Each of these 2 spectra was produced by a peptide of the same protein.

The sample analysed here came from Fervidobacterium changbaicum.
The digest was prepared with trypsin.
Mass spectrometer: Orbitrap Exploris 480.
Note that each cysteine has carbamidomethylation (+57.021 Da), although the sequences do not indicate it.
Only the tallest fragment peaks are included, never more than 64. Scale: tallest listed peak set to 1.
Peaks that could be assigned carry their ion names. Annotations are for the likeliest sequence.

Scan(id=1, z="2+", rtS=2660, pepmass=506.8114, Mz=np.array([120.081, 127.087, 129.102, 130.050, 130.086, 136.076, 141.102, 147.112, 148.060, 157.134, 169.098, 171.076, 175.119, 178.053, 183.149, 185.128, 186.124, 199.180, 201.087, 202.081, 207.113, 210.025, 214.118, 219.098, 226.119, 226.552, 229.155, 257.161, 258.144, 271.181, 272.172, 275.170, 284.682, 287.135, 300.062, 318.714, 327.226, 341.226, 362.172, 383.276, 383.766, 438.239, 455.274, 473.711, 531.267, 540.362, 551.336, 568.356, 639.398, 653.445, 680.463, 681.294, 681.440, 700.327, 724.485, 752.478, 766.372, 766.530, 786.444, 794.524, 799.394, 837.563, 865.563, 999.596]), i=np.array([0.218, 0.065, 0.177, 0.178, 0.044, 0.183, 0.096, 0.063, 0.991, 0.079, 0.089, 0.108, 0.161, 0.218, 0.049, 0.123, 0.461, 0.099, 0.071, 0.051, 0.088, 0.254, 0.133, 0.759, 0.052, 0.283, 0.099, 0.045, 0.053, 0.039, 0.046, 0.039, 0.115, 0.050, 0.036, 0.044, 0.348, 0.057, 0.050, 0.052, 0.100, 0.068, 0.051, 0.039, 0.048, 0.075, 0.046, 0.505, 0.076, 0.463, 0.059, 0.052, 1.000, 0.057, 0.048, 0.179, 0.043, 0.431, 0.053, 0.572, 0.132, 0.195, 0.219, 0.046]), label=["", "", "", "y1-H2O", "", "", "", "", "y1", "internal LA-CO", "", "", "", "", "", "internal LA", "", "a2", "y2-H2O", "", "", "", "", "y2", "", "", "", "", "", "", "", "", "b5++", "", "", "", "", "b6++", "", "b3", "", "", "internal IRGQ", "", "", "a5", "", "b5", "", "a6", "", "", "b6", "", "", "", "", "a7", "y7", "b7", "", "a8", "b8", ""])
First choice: IIRGQILAE
P(correct): 0.99
Alternatives: none close

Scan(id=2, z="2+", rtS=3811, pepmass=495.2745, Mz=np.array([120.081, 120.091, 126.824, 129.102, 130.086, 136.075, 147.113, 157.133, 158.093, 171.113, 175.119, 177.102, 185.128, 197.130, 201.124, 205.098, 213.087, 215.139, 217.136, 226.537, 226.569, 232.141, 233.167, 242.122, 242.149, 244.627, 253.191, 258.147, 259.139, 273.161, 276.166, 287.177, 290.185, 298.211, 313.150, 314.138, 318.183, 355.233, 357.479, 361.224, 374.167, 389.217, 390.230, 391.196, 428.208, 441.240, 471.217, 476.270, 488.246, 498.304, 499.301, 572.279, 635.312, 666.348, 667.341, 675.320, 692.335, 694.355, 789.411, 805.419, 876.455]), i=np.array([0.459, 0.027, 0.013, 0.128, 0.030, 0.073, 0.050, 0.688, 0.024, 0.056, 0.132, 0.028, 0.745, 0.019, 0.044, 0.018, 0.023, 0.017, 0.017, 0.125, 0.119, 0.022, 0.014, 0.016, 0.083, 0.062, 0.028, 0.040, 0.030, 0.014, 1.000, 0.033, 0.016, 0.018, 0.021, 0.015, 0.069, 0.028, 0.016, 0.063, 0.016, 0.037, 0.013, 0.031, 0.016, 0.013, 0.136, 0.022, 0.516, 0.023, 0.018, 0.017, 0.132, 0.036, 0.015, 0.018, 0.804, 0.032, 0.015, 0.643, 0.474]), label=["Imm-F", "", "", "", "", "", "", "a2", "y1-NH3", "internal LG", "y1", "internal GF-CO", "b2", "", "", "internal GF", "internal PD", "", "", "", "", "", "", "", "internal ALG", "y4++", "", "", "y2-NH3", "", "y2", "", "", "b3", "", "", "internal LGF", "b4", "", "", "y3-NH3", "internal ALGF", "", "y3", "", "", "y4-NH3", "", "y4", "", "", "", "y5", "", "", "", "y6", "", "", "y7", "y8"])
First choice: IALGFPDTR
P(correct): 0.99
Alternatives: none close

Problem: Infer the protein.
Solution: ABC transporter permease (CBS1_06685, A0ABX5QSN2).

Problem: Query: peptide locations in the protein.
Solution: IIRGQILAE (451-459), IALGFPDTR (469-477).

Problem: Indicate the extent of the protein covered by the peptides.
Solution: A total of 18 of 573 residues (3%).